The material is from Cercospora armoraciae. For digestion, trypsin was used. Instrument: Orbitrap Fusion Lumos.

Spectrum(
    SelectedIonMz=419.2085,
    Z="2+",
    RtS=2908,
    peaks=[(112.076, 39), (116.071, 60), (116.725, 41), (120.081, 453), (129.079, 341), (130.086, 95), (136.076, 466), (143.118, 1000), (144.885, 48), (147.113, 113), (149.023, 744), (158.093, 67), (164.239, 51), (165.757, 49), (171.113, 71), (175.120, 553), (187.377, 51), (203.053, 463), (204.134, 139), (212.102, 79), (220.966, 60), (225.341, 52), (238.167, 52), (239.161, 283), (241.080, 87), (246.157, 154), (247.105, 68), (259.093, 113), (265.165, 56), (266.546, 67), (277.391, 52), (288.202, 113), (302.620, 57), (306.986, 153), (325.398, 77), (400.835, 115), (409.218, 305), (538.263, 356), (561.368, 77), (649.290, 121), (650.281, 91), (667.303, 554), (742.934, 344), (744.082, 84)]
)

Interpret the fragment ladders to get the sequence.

Precursor m/z = 419.2085, charge = 2+, neutral mass = 836.402 Da.

Start at 19.018 (water plus a proton) and follow the y series from the C-terminus:
y1 175.120: +156.102 = R
y2 246.157: +71.037 = A
y3 409.218: +163.061 = Y
y4 538.263: +129.045 = E
y5 667.303: +129.040 = E
End of the y ladder to MH+: 170.11 = a gap, perhaps A + V, or G + L/I

What the steps support is [170.11 Da]EEYAR; they leave the rest open.

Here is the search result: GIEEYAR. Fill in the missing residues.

- GI: calculated 170.106, observed 170.11
Its calculated mass is 836.403 Da, and the precursor gives 836.402.

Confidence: very likely, 95%
Ion assignments: Y immonium (136.076), a2 (143.118), y1-NH3 (158.093), b2 (171.113), y1 (175.120), int. EE-H2O (241.080), y2 (246.157), int. EE (259.093), y3 (409.218), y4 (538.263), y5-H2O (649.290), y5-NH3 (650.281), y5 (667.303)